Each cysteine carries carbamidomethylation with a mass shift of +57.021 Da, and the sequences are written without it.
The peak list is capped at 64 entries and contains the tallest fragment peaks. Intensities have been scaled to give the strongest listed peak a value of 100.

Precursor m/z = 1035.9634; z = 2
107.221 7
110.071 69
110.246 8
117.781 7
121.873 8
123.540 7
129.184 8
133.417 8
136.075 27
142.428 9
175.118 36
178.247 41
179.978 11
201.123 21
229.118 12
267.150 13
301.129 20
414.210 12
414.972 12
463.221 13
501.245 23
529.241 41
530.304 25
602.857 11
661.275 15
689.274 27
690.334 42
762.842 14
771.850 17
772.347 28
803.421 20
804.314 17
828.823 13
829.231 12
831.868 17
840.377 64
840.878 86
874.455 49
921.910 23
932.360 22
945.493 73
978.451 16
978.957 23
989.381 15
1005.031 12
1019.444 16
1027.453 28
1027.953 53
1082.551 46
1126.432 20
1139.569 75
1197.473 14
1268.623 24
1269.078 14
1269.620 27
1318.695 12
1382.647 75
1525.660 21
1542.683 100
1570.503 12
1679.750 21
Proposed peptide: DIYHCNEGHAALCNLQR 0.99
Molecular formula: C85H131N29O28S2
Backbone bonds with an ion: 14 of 16
Precursor neutral mass: 2069.912 Da
Annotation:
110.071	imm H
136.075	imm Y
175.118	y1
201.123	a2
229.118	b2
301.129	YH internal
414.210	IYH internal
501.245	a4
529.241	b4
530.304	y4
661.275	a5
689.274	b5
690.334	y5
762.842	y13-H2O^2+
771.850	y13^2+
772.347	y13^2+ iso1
803.421	y6
831.868	y14-NH3^2+
840.377	y14^2+
840.878	y14^2+ iso1
874.455	y7
921.910	y15^2+
932.360	b7
945.493	y8
978.451	y16^2+
978.957	y16^2+ iso1
989.381	b8
1027.453	precursor-NH3^2+
1027.953	precursor-NH3^2+ iso1
1082.551	y9
1126.432	b9
1139.569	y10
1197.473	b10
1268.623	y11
1269.620	y11 iso1
1382.647	y12
1525.660	y13-NH3
1542.683	y13
1679.750	y14

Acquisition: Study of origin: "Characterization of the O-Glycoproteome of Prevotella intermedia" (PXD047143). The sample originates from Prevotella intermedia ATCC 25611 = DSM 20706. Proteolytic enzyme: trypsin. Run on Orbitrap Fusion Lumos.